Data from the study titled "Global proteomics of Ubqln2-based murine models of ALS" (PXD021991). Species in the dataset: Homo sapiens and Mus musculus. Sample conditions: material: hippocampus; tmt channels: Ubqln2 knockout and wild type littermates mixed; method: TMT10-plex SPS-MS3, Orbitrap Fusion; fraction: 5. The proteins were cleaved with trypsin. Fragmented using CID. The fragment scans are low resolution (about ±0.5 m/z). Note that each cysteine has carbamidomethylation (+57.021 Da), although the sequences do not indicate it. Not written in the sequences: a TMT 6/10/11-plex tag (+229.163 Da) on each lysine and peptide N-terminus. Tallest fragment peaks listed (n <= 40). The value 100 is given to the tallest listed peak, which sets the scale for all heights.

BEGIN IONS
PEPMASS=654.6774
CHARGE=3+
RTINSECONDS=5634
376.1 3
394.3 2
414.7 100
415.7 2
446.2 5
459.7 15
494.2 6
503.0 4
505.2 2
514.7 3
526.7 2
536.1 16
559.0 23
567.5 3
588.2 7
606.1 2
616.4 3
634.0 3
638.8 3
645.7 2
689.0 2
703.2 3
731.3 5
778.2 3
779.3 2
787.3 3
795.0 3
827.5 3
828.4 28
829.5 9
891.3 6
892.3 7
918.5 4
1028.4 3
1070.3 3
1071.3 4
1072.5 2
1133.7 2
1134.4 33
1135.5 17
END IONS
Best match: SEIEVMSEPPEEK (confidence 0.99)
Modified residues: only the fixed ones
Elemental formula: C79[13C]8H142N16[15N]2O30S
Calculated monoisotopic mass: 1961.0069 Da
Precursor error: +1.8 ppm
Share of listed intensity explained: 75%
Cleavages seen: 7 of 12
Precursor neutral mass: 1961.010 Da
Stretches of unproven order: S1-E2, I3-V5, S7-E8, P10-E11
Assignments: 376.1 y1 | 414.7 y5^2+ | 446.2 b2 | 459.7 b6^2+ | 494.2 b7-H2O^2+ | 505.2 y2 | 559.0 b8-H2O^2+ or b3 | 588.2 y8^2+ | 731.3 y4 | 787.3 b5 | 828.4 y5 | 829.5 y5 13C | 918.5 b6 | 1134.4 b8 | 1135.5 b8 13C